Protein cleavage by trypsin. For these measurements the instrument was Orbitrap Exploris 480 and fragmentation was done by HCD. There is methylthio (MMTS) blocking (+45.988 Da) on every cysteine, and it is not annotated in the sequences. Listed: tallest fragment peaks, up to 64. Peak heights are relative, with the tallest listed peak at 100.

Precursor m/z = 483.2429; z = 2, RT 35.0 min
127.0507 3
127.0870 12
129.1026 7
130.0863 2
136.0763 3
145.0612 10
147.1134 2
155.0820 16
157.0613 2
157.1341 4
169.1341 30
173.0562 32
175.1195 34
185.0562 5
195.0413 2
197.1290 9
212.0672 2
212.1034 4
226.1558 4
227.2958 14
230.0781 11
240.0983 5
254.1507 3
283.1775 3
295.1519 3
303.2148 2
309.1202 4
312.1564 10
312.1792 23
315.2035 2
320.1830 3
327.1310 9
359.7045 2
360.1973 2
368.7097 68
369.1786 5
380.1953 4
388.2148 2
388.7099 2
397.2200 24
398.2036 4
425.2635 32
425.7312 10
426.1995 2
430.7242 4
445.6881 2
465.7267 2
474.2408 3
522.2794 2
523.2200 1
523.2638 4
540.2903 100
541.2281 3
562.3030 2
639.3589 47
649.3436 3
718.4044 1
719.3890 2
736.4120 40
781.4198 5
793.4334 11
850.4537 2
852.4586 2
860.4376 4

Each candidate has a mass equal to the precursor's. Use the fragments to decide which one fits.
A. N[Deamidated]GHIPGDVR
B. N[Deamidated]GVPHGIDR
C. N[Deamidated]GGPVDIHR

C
Matched fragment ions of the b and y series: 7 for A, 7 for B and 17 for C.

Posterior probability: 99%
Peak assignments: 127.0870 (int. GP-CO) | 145.0612 (a2) | 155.0820 (int. GP) | 169.1341 (int. PV-CO) | 173.0562 (b2) | 175.1195 (y1) | 197.1290 (int. PV) | 212.0672 (b3-H2O) | 212.1034 (int. GGP) | 230.0781 (b3) | 254.1507 (int. GPV) | 295.1519 (y2-NH3) | 309.1202 (b4-H2O) | 312.1564 (int. PVD) | 312.1792 (y2) | 320.1830 (y5++) | 327.1310 (b4) | 359.7045 (y6-H2O++) | 360.1973 (y6-NH3++) | 368.7097 (y6++) | 369.1786 (int. GPVD) | 388.2148 (y7-H2O++) | 388.7099 (y7-NH3++) | 397.2200 (y7++) | 398.2036 (a5) | 425.2635 (y3) | 425.7312 (y8++) | 426.1995 (b5) | 474.2408 (precursor-H2O++) | 522.2794 (y4-H2O) | 523.2200 (b6-H2O) | 523.2638 (y4-NH3) | 540.2903 (y4) | 541.2281 (b6) | 562.3030 (int. PVDIH) | 639.3589 (y5) | 718.4044 (y6-H2O) | 719.3890 (y6-NH3) | 736.4120 (y6) | 793.4334 (y7) | 850.4537 (y8)